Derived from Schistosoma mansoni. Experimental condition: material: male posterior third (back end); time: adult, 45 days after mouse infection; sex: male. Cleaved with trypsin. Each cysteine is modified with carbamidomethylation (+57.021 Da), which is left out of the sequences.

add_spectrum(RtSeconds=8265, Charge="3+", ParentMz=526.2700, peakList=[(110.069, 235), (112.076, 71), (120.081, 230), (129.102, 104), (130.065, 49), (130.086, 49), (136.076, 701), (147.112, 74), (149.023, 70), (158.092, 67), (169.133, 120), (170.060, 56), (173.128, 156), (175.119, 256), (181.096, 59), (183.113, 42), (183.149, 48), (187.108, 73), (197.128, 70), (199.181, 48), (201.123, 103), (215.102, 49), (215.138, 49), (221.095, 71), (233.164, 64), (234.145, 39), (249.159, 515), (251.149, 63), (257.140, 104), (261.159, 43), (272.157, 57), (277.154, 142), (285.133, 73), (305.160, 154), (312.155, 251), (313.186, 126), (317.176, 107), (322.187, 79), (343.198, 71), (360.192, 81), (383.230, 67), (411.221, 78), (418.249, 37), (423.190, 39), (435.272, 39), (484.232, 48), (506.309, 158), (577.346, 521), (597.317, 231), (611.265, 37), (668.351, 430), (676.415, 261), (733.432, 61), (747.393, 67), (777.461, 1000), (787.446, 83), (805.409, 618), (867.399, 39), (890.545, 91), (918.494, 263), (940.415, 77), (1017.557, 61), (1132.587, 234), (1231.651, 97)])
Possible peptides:
* M(+15.99)TPVDVLHAFQFR (prob. 99%)
PTMs: oxidation on M1; Elemental formula: C72H109N19O19S; Calculated mass: 1575.7868 Da; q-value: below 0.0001; Order not shown by the fragments: M1-P3, F10-Q11
Fragment matches: 110.069 Imm-H | 120.081 Imm-F | 158.092 y1-NH3 | 175.119 y1 | 221.095 a2 | 305.160 y2-NH3 | 312.155 PVD internal | 322.187 y2 | 411.221 y10+++ | 484.232 HAFQ internal | 597.317 y4 | 668.351 y5 | 805.409 y6 | 918.494 y7 | 1017.557 y8 | 1132.587 y9 | 1231.651 y10